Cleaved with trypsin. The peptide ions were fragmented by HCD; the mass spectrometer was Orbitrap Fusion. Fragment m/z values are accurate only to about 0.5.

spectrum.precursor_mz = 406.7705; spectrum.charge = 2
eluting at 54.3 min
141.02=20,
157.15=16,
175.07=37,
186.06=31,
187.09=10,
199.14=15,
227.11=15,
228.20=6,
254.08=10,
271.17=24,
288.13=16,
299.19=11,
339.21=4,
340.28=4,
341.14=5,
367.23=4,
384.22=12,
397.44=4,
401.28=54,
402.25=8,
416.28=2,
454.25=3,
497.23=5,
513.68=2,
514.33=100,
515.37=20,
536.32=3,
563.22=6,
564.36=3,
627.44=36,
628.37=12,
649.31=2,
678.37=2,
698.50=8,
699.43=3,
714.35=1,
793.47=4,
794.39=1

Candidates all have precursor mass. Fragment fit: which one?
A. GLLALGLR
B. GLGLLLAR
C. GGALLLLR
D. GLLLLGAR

C - GGALLLLR.

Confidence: 99%
Interpreted peaks: 157.15: y(1)-H2O, 175.07: y(1), 186.06: b(3), 271.17: y(2)-NH3 or a(4), 288.13: y(2), 299.19: b(4), 384.22: y(3)-NH3 or a(5), 401.28: y(3), 402.25: y(3) iso1, 514.33: y(4), 515.37: y(4) iso1, 627.44: y(5), 628.37: y(5) iso1, 698.50: y(6), 699.43: y(6) iso1